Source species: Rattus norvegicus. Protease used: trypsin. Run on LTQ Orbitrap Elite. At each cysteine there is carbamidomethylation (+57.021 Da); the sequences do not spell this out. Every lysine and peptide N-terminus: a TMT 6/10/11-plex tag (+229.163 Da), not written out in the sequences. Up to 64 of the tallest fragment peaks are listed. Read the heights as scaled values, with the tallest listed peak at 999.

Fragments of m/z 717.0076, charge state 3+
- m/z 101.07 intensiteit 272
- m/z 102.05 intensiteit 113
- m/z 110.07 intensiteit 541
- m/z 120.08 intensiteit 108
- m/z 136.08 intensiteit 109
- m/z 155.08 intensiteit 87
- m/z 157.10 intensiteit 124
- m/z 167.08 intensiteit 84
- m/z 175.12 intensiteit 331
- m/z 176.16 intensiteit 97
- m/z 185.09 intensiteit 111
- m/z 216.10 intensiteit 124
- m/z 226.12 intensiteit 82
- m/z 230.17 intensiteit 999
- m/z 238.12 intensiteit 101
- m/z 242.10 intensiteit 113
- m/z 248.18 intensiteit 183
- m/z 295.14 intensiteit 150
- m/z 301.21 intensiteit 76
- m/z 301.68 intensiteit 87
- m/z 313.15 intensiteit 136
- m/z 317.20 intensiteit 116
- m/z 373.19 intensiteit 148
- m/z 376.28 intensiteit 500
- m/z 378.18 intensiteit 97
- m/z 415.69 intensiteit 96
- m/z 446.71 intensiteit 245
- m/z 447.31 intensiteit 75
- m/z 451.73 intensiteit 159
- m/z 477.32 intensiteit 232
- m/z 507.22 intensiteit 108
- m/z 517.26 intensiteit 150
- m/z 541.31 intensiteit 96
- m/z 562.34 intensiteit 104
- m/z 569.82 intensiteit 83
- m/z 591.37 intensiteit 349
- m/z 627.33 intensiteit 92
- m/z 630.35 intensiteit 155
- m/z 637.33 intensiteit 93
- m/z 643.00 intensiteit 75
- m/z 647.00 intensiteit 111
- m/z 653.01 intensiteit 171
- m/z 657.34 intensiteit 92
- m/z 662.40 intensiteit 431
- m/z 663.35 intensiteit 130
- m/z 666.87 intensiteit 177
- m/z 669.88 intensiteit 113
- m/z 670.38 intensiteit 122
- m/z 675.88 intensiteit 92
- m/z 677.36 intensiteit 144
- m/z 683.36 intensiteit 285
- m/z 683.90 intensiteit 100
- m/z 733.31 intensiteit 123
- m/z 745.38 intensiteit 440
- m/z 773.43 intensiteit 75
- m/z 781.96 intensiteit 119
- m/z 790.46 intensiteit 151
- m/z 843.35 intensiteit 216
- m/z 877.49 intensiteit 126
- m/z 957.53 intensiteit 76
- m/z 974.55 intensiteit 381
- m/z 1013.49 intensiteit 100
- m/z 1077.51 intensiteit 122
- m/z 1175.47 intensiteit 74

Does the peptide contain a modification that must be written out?
Yes, phosphorylation on S3 and oxidation on M6.

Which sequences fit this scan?
SMS(+79.97)LDM(+15.99)GQPSQANTK, 95%

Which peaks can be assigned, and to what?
{"cleaved tag": 230.17, "y1": 376.28, "b5-H3PO4": 745.38, "y4": 662.40, "y7": 974.55, "y3": 591.37, "Imm-Q": 101.07, "y2": 477.32, "b5": 843.35, "b4-H3PO4": 630.35, "y5": 790.46, "b3-H3PO4": 517.26, "int(QPS-H2O)": 295.14, "int(QPS)": 313.15, "y6": 877.49, "b1": 317.20, "y7-NH3": 957.53, "y5-NH3": 773.43, "b8": 1175.47}